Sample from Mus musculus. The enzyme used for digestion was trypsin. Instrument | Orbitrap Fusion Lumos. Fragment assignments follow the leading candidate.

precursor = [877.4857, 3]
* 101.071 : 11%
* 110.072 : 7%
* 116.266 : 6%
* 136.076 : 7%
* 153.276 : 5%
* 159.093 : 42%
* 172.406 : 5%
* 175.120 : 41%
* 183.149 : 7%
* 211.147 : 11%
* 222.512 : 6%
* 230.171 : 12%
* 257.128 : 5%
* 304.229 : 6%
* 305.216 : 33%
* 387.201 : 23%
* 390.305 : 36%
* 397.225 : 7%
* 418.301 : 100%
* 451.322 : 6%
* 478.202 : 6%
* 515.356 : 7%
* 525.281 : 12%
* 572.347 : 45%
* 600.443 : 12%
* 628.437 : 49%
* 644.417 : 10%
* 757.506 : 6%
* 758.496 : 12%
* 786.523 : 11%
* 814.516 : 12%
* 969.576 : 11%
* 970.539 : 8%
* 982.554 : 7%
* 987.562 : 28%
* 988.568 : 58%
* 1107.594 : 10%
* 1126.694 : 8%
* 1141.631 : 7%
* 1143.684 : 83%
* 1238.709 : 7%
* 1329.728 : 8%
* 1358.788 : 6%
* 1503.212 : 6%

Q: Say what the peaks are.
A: 175.120 y(1) | 387.201 y(3) | 1143.684 y(7) | 572.347 y(7)²⁺ | 418.301 b(1) | 515.356 b(2) | 628.437 b(3) | 814.516 b(4) | 390.305 a(1) | 600.443 a(3) | 786.523 a(4) | 183.149 internal PL-CO | 211.147 internal PL | 257.128 internal QQ | 397.225 internal PLW | 525.281 internal PLWQ | 969.576 internal PNK(+304.21)IPD | 101.071 immonium Q | 159.093 immonium W | 305.216 tag ion

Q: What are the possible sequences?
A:
1. (+304.21)-LPLWQQAC(+57.02)ADPNK(+304.21)IPDR (near certain)